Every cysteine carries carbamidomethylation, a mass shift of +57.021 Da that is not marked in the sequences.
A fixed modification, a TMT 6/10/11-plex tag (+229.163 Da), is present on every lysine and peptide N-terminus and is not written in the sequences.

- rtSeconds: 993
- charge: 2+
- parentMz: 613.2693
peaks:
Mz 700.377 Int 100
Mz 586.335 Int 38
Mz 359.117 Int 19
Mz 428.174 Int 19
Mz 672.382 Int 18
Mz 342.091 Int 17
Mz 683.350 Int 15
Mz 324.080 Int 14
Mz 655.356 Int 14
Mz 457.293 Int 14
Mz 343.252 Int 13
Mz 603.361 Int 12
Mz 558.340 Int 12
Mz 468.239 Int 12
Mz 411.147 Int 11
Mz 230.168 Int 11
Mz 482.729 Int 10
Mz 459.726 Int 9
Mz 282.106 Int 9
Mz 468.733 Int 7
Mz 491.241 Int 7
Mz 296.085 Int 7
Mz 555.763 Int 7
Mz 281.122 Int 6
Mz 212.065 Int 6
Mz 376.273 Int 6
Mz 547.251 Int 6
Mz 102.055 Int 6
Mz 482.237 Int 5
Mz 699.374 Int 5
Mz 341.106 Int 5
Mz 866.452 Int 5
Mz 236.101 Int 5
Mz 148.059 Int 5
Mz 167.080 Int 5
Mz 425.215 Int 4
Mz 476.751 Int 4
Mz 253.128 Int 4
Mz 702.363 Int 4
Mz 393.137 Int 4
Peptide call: INENPS[Phospho]NE
Chance of being right: 0.99
Modified residues: phosphorylation on S6
Chemical formula: C44[13C]4H78N12[15N]O22P
Precursor mass error: +1.1 ppm
Share of listed intensity explained: 53%
Cleavages seen: 5 of 7
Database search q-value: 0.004
Protein match: Ketol-acid reductoisomerase (NADP(+)) (ilvC, Q97MV0)
Cleavage: one end was not made by the enzyme
Peak labels:
148.059: y1
343.252: b1
457.293: b2
586.335: b3
700.377: b4
428.174: y4-H3PO4
683.350: b4-NH3
866.452: b6-H3PO4
558.340: a3
672.382: a4
102.055: immonium E
230.168: whole tag

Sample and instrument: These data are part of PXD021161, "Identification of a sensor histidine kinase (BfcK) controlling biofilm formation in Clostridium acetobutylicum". Sample origin: Clostridium acetobutylicum. Phosphoproteomic comparison of Clostridium acetobutylicum strains, including a histidine kinase (bfcK) disruptant that loses biofilm formation, grown in P2 medium. Cells were sampled at 12 h (exponential) and 36 h (solventogenesis) and analysed by TMT-labelled proteomics and phosphoproteomics. Sample conditions: medium: P2 fermentation medium. Protein digestion was performed with trypsin. Instrument = Q Exactive; fragmentation = HCD.